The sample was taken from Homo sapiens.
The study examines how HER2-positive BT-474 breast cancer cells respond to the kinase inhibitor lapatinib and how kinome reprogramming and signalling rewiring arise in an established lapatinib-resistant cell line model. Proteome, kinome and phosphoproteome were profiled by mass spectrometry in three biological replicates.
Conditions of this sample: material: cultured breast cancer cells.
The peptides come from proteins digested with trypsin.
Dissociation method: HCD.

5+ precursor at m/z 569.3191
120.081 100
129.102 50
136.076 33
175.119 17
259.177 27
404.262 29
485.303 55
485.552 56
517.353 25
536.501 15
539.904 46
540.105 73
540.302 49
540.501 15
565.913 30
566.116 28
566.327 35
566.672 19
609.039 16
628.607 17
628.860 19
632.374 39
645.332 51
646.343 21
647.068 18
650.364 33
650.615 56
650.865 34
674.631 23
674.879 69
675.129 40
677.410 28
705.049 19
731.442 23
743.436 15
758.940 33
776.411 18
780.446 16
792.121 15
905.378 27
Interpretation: FPSHFSSDLKDLLRNLLQVDLTKR, probability 0.90
Molecular formula: C128H208N36O37; Monoisotopic mass: 2841.5501 Da; Precursor error: +3.2 ppm; Cleavages seen: 9 of 23; Measured neutral mass: 2841.559 Da; Residues the ladder does not order: P2-H4, F5-D8, K10-Q18, T22-K23
Peak assignments: 120.081 -> immonium F, 540.105 -> y23^5+i, 540.302 -> y23^5+2i, 539.904 -> y23^5, 632.374 -> y5, 565.913 -> precursor-17^5, 404.262 -> y3, 566.116 -> precursor-17^5+i, 259.177 -> y4^2, 905.378 -> b8, 731.442 -> y6, 175.119 -> y1, 609.039 -> y15^3, 792.121 -> y20^3, 540.501 -> y23^5+3i